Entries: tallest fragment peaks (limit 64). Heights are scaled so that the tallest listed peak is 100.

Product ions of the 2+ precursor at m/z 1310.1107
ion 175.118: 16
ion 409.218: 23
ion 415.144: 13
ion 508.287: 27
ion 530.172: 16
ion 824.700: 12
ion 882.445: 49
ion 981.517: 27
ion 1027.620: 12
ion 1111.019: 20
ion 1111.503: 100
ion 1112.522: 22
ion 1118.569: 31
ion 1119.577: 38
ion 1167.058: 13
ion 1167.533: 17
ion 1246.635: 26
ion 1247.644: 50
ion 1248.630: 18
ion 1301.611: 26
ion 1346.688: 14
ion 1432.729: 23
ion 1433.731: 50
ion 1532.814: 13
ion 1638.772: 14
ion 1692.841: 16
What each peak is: 175.118 y1 | 409.218 y3 | 415.144 internal-PSDD | 508.287 y4 | 530.172 internal-PSDDD | 882.445 y7 | 981.517 y8 | 1118.569 y9 | 1119.577 y9 iso1 | 1246.635 y10 | 1301.611 precursor-NH3²⁺ | 1432.729 y12
Putative IDs: {"LGVEPSDDDC(cam)VSVQHVC(cam)TIVSFR": "high"}
Molecular formula: C110H175N31O39S2
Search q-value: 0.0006
Species: Homo sapiens
Residues the ladder does not order: L1-V11, S12-V13, C17-I19, S21-F22

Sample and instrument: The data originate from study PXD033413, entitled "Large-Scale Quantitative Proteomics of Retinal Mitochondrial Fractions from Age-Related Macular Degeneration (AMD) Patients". Organism of origin: Homo sapiens. Sample conditions: material: retinal pigment epithelium, organelle-enriched fraction; clinical group: early AMD (Minnesota Grading System stage 2). Digestion was done with trypsin. Instrument = Orbitrap Fusion Lumos.